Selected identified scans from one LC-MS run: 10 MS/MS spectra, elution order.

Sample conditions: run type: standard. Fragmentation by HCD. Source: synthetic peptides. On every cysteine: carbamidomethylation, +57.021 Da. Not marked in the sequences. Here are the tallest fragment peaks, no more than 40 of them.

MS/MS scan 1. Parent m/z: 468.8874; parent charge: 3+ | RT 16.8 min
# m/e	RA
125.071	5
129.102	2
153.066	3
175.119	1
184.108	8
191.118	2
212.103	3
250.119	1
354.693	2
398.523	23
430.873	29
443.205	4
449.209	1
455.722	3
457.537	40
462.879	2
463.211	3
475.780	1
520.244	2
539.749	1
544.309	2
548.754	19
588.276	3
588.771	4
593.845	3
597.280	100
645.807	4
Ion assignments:
ion	m/z
y1	175.119
y5^2	354.693
y7^2	455.722
y8^2	520.244
y9^2	548.754
y10^2	597.280
y10^3	398.523
y11^2	645.807
y11^3	430.873
b2	212.103
y9-18^2	539.749
y10-18^2	588.276
y10-17^2	588.771
a2	184.108
prec-17^3	463.211
Peptide candidates:
1. NPPGESDRETFR 99%

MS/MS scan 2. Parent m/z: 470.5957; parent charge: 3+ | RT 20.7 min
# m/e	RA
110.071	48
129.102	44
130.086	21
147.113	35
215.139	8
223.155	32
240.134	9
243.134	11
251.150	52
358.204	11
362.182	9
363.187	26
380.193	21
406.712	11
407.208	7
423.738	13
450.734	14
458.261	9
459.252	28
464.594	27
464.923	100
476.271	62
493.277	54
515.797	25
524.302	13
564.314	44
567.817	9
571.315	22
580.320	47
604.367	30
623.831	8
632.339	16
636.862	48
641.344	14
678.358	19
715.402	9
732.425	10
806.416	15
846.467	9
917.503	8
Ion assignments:
ion	m/z
y1	147.113
y3	363.187
y4	476.271
y5	604.367
y6	732.425
y7	846.467
y7^2	423.738
y8	917.503
y8^2	459.252
y9^2	515.797
y10^2	580.320
y11^2	636.862
b2	251.150
b3	380.193
b4	493.277
b5	564.314
b6	678.358
b7	806.416
b9^2	524.302
b10^2	567.817
b11^2	632.339
y1-18	129.102
y1-17	130.086
y4-18	458.261
y6-17	715.402
y6-17^2	358.204
y10-18^2	571.315
b3-18	362.182
b11-17^2	623.831
a2	223.155
prec-18^3	464.594
prec-17^3	464.923
LE-28 internal	215.139
LE internal	243.134
immonium H	110.071
Peptide candidates:
1. HLELANQKLSEK 99%

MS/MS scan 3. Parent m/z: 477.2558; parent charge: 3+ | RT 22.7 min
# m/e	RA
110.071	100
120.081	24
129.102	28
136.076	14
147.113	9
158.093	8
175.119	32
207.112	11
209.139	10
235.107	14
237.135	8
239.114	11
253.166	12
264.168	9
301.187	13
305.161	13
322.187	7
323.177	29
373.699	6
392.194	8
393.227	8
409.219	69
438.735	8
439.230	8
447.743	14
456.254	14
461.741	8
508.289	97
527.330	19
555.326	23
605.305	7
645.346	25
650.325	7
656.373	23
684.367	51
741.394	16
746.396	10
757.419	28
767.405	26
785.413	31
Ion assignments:
ion	m/z
y1	175.119
y2	322.187
y3	409.219
y4	508.289
y5	645.346
y5^2	323.177
y6	746.396
y6^2	373.699
b4	456.254
b5	555.326
b6	684.367
b7	785.413
b8^2	461.741
y1-17	158.093
y2-17	305.161
y3-17	392.194
y11-17^2	650.325
b2-17	253.166
b4-17	439.230
b7-18	767.405
a5	527.330
a6	656.373
a7	757.419
SF-28 internal	207.112
HV-28 internal	209.139
SF internal	235.107
HV internal	237.135
TH internal	239.114
immonium H	110.071
immonium F	120.081
Peptide candidates:
1. IREGVETHVSFR 99%

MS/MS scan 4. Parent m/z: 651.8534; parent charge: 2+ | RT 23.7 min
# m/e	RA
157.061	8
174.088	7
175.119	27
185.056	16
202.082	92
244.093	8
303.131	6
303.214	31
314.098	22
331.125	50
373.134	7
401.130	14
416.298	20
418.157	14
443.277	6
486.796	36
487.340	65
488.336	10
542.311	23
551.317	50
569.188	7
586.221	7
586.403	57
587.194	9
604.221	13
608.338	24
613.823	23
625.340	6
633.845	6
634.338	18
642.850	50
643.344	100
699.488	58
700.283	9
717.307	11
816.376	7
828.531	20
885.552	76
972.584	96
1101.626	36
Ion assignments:
ion	m/z
y1	175.119
y2	303.214
y3	416.298
y4	487.340
y5	586.403
y6	699.488
y7	828.531
y8	885.552
y8^2	443.277
y9	972.584
y9^2	486.796
y10	1101.626
y10^2	551.317
y11^2	608.338
b2	202.082
b3	331.125
b4	418.157
b6	604.221
b7	717.307
b8	816.376
y10-18^2	542.311
b2-17	185.056
b3-17	314.098
b4-17	401.130
b6-17	587.194
b7-17	700.283
a2	174.088
a3	303.131
prec-18^2	642.850
prec-17^2	643.344
NE internal	244.093
Peptide candidates:
1. SNESGELVAIKR 99%

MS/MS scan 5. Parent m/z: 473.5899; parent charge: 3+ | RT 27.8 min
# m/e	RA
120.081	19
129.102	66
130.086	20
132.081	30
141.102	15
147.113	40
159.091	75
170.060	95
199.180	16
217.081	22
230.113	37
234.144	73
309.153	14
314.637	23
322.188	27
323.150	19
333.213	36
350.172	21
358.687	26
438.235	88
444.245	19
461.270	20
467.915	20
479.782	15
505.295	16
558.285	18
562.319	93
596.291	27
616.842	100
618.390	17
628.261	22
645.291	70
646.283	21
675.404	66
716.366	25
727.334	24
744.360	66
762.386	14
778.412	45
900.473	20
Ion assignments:
ion	m/z
y1	147.113
y2	234.144
y3	333.213
y4	461.270
y5	562.319
y6	675.404
y11^2	616.842
b5	645.291
b5^2	323.150
b6	744.360
y1-18	129.102
y1-17	130.086
y4-17	444.245
b5-17	628.261
b5-17^2	314.637
b6-17	727.334
a6	716.366
prec-17^3	467.915
TQ internal	230.113
immonium W	159.091
Peptide candidates:
1. WCRAAVLTQVSK 99%

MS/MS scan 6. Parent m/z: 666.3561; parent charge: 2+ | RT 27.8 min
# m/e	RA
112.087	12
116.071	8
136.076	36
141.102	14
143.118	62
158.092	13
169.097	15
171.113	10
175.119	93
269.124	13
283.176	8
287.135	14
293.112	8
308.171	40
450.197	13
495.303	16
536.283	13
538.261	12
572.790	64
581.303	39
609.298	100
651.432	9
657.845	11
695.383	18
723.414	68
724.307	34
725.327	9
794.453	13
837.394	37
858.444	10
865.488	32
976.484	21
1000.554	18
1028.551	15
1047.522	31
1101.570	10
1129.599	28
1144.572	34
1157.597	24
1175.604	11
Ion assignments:
ion	m/z
y1	175.119
y4	538.261
y5	609.298
y10^2	581.303
b2	171.113
b5	495.303
b7	723.414
b8	794.453
b9	865.488
b10	1028.551
b11	1157.597
y1-17	158.092
y2-17	287.135
y3-17	450.197
y8-17	976.484
y9-17	1047.522
y10-17	1144.572
y10-17^2	572.790
a2	143.118
a10	1000.554
a11	1129.599
prec-17^2	657.845
PA-28 internal	141.102
PA internal	169.097
YE internal	293.112
immonium R-17	112.087
immonium Y	136.076
Peptide candidates:
1. GLPARIDAAYER 99%

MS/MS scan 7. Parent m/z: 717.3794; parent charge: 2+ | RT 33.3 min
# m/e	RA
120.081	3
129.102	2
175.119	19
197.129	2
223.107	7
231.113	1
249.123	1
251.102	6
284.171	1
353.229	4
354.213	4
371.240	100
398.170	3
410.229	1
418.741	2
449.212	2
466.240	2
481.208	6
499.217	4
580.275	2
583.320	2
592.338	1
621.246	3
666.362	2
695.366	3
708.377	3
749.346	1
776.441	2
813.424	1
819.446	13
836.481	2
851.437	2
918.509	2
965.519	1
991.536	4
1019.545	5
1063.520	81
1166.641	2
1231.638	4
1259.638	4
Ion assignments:
ion	m/z
y1	175.119
y3	371.240
y5	583.320
y7	836.481
y7^2	418.741
y10^2	592.338
b2	251.102
b3	398.170
b4	499.217
b7	851.437
b9	1063.520
b11	1259.638
y3-18	353.229
y3-17	354.213
y7-17	819.446
y7-17^2	410.229
y8-17	918.509
y10-17	1166.641
b4-18	481.208
b5-18	580.275
b8-17^2	466.240
a2	223.107
a11	1231.638
prec-18^2	708.377
VP internal	197.129
FT-18 internal	231.113
FT internal	249.123
immonium F	120.081
Peptide candidates:
1. SYFTVPRPDPVR 99%

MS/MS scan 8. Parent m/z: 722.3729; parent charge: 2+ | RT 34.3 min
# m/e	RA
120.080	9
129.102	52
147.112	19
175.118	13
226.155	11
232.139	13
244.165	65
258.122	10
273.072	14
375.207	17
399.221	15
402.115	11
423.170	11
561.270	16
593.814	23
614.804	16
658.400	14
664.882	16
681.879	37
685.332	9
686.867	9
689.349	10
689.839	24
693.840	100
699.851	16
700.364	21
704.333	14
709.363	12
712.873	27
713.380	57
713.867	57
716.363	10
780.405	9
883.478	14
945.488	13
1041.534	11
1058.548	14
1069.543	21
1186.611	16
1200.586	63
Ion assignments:
ion	m/z
y1	147.112
y2	244.165
y3	375.207
y5	561.270
y8	945.488
y9	1058.548
y10	1186.611
y10^2	593.814
y11^2	686.867
b2	258.122
b7	883.478
b9	1069.543
b10	1200.586
y1-18	129.102
y2-18	226.155
y9-17	1041.534
prec-18^2	713.380
prec-17^2	713.867
Peptide candidates:
1. AWQIIRDGEMPK 98%

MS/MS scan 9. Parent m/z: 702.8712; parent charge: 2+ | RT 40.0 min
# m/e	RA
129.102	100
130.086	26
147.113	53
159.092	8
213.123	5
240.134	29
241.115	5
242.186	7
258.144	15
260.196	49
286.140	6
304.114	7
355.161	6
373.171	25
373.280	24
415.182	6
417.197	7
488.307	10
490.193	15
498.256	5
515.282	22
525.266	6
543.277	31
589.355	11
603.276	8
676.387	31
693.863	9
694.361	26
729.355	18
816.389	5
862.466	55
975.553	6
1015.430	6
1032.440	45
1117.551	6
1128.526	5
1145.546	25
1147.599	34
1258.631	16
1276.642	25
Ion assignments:
ion	m/z
y1	147.113
y2	260.196
y3	373.280
y4	488.307
y5	589.355
y6	676.387
y7	862.466
y8	975.553
y10	1147.599
y11	1276.642
b2	258.144
b3	373.171
b5	543.277
b6	729.355
b7	816.389
b10	1145.546
b11	1258.631
y1-18	129.102
y1-17	130.086
y2-18	242.186
b2-18	240.134
b2-17	241.115
b3-18	355.161
b5-18	525.266
b9-17	1015.430
b10-17	1128.526
a5	515.282
a10	1117.551
prec-18^2	693.863
prec-17^2	694.361
DGI internal	286.140
STD internal	304.114
EDGI internal	415.182
STDI internal	417.197
WSTD internal	490.193
immonium W	159.092
Peptide candidates:
1. KEDGIWSTDILK 99%

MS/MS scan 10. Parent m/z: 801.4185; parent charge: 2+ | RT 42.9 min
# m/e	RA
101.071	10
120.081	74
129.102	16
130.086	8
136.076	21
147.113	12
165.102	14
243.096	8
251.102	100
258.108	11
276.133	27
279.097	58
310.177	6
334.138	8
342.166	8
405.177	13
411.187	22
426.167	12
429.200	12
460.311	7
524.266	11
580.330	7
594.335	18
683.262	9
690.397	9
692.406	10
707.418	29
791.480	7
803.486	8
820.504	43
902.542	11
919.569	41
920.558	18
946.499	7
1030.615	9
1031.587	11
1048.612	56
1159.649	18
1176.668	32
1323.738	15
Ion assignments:
ion	m/z
y1	147.113
y2	310.177
y4	594.335
y5	707.418
y6	820.504
y7	919.569
y8	1048.612
y9	1176.668
y10	1323.738
b2	279.097
b3	426.167
b5	683.262
y1-18	129.102
y1-17	130.086
y5-17	690.397
y7-17	902.542
y8-17	1031.587
y9-17	1159.649
y9-17^2	580.330
a2	251.102
QE internal	258.108
FQ internal	276.133
FQE internal	405.177
immonium Q	101.071
immonium F	120.081
immonium Y	136.076
Peptide candidates:
1. DYFQEVILRQYK 99%